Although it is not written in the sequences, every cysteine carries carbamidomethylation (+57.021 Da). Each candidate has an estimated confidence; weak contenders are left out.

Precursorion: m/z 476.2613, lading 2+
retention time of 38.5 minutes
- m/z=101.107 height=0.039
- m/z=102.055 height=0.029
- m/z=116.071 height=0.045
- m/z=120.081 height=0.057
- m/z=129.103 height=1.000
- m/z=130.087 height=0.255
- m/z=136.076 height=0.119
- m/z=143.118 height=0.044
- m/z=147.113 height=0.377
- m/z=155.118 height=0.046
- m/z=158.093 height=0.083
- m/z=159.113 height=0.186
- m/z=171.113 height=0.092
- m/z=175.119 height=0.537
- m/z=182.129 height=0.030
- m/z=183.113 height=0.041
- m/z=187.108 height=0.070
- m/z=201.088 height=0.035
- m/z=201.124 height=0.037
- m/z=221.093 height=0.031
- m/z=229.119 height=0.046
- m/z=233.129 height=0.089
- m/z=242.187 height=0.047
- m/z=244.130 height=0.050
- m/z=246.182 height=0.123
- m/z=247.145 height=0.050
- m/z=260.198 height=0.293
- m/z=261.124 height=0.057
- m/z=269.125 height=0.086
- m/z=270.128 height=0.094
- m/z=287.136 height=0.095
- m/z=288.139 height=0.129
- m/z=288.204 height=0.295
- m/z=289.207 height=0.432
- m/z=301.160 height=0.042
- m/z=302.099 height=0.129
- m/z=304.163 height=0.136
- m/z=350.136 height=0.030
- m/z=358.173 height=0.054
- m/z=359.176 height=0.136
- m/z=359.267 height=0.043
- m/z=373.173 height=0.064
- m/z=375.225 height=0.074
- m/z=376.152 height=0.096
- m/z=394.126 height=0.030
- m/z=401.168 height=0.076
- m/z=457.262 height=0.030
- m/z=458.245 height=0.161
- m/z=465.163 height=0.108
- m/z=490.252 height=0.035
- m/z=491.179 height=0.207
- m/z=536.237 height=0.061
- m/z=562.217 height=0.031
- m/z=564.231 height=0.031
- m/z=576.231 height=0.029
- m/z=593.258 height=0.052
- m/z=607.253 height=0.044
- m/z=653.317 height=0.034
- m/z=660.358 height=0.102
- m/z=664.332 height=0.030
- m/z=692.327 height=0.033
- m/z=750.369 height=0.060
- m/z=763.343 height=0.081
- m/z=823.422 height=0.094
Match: KYGEDVLK [99%]
Formula: C43H70N10O14 | Calculated mass: 950.5073 Da | Organism: Fusobacterium nucleatum | Observed mass: 950.508 Da
Peak annotations:
mz,ion
147.113,y1
260.198,y2
359.267,y3
660.358,y6
823.422,y7
593.258,b5
692.327,b6
129.103,y1-H2O
130.087,y1-NH3
242.187,y2-H2O
576.231,b5-NH3
101.107,a1
664.332,a6
302.099,int. GED
350.136,int. YGE
401.168,int. GEDV
465.163,int. YGED
102.055,imm(E)
136.076,imm(Y)

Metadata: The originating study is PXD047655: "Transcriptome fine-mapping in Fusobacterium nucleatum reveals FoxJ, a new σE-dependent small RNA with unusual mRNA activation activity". The sample derives from Fusobacterium nucleatum subsp. nucleatum ATCC 23726. Recorded for this sample: strain: ATCC 23726; material: cells; genome: NZ_CP028109.1. Proteolysis was carried out with trypsin. Instrument: Orbitrap Fusion, HCD.